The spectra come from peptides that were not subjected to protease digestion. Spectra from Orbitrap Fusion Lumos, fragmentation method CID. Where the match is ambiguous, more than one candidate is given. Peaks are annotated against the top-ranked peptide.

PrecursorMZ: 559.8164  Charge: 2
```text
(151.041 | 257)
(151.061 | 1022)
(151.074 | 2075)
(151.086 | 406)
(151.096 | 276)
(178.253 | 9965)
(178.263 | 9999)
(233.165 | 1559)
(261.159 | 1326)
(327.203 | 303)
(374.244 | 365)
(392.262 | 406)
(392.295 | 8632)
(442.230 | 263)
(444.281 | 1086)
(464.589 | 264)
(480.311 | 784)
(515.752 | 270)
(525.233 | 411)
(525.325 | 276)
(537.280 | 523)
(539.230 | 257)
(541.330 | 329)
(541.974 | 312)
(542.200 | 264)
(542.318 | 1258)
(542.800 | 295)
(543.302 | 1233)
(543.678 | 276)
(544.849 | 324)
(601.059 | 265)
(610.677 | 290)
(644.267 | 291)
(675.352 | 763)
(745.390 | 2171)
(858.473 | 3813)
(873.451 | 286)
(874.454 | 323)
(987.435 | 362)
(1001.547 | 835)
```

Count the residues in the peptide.
Number of residues: 9.

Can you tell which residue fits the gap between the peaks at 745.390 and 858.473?
The spacing comes out at 113.083. That corresponds to leucine or isoleucine (L/I), residue mass 113.084.

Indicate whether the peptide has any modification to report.
No reportable modification.

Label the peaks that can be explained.
858.47 (y7), 745.39 (y6), 233.17 (a2), 261.16 (b2), 542.32 (b4-H2O), 444.28 (y4), 1001.55 (b8), 675.35 (b5), 374.24 (b3), 327.20 (int PTK), 873.45 (b7), 442.23 (int DPTK)

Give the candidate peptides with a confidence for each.
#1 FLLWDPTKV (prob. 0.99)

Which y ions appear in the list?
y4, y6 and y7.

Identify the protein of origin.
Flavin reductase (NADPH) (BLVRB, P30043), residues 113 to 121.

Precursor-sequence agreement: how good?
The expected m/z is 559.8159, making the error +1.0 ppm.